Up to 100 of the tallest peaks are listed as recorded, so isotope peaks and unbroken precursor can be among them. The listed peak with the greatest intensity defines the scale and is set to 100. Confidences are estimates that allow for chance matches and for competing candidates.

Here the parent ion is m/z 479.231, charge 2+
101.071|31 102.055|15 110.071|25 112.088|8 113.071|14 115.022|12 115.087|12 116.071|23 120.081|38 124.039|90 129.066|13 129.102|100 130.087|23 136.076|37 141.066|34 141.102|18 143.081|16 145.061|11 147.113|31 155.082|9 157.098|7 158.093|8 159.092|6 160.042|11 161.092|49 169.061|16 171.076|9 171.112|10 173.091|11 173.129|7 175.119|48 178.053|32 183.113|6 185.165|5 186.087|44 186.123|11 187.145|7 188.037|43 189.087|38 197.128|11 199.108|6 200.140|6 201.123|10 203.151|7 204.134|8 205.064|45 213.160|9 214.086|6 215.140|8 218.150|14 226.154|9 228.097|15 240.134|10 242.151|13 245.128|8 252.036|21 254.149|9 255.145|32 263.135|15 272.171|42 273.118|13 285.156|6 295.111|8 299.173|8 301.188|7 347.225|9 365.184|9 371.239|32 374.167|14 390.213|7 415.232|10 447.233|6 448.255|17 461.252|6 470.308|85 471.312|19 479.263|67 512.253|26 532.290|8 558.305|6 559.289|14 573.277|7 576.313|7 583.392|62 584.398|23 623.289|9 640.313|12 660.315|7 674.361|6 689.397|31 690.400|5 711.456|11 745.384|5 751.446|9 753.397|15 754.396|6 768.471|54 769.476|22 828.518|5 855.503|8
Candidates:
  GM[+15.9949]LQFM[+15.9949]AK [0.90]
Mods: oxidation on M2 and oxidation on M6
Chemical formula: C41H68N10O12S2
Theoretical neutral mass: 956.4460 Da
Explained intensity: 26%
Bonds covered: 6 of 7
Observed mass: 956.447 Da
Peak identities:
m/z 101.071: Imm-Q
m/z 120.081: Imm-F
m/z 129.102: y1-H2O
m/z 130.087: y1-NH3
m/z 141.066: b2-CH4SO
m/z 147.113: y1
m/z 200.140: y2-H2O
m/z 201.123: y2-NH3
m/z 205.064: b2
m/z 218.150: y2
m/z 254.149: b3-CH4SO
m/z 301.188: y3-CH4SO
m/z 365.184: y3
m/z 447.233: precursor-CH4SO++
m/z 448.255: y4-CH4SO
m/z 512.253: y4
m/z 576.313: y5-CH4SO
m/z 623.289: y5-NH3
m/z 640.313: y5
m/z 689.397: y6-CH4SO
m/z 690.400: y6-CH4SO 13C
m/z 753.397: y6
m/z 754.396: y6 13C
Probably mixed in: TSGQIVVPR (2+), giving y1 175.119, b2 189.087, y2 272.171, y3 371.239, b4 374.167, y4 470.308, y5 583.392, y7 768.471, y8 855.503

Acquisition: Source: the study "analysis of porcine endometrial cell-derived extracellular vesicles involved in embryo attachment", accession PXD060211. The analysed material came from Sus scrofa domesticus. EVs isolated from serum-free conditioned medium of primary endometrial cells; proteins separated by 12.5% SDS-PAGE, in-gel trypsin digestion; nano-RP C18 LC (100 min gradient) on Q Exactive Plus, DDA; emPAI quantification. Experimental condition: strain: primary endometrial cells; material: extracellular vesicles from cell culture medium; medium: DMEM without fetal bovine serum. The peptides result from digestion with trypsin.